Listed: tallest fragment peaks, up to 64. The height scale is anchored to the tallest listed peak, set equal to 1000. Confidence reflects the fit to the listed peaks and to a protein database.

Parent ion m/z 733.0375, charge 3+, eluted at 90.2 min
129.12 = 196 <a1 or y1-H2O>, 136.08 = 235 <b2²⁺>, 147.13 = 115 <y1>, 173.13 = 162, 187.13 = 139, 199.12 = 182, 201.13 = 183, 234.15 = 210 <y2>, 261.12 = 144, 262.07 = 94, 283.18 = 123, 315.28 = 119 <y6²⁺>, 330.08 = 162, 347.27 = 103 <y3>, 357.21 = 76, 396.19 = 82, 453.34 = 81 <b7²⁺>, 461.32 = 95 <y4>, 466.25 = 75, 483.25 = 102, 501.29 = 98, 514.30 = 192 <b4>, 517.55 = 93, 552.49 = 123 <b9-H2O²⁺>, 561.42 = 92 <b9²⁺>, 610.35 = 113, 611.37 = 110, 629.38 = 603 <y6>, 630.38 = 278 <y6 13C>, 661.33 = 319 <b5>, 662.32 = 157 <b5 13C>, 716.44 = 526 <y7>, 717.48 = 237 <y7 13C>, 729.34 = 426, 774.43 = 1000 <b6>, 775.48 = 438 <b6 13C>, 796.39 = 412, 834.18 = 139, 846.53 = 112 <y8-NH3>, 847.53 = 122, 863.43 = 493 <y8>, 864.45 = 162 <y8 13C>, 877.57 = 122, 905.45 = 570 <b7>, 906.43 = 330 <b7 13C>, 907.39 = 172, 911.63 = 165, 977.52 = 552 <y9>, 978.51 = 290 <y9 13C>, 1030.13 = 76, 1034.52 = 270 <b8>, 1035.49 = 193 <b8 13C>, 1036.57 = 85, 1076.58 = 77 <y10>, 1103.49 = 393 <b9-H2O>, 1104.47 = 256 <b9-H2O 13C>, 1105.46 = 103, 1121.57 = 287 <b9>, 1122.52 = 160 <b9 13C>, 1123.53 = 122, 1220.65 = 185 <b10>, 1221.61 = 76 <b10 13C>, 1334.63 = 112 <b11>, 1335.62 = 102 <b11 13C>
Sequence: RLEDFLMESVNFSPANLSK (99%)
Calculated monoisotopic mass: 2196.0885 Da; Error: +1.0 ppm; Matched intensity: 72%; Bond coverage: 15 of 18; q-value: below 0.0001; Order not fixed by the main ion series: R1-L2, E3-D4, P14-A15

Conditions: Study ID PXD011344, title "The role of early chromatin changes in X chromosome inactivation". The biological material was derived from Mus musculus. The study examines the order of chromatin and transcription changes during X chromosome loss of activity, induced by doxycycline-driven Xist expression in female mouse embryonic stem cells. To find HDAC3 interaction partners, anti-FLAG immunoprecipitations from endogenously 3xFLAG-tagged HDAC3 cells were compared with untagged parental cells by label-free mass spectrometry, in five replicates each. Conditions of this sample: strain: TX1072 female embryonic stem cell line or derived clone; material: embryonic stem cell nuclear extract; extract: anti-FLAG immunoprecipitation, on-bead digest. Cleaved with trypsin. Which instrument and fragmentation? Orbitrap Fusion and HCD. Fragment masses are of low resolution, good to about 0.5 m/z.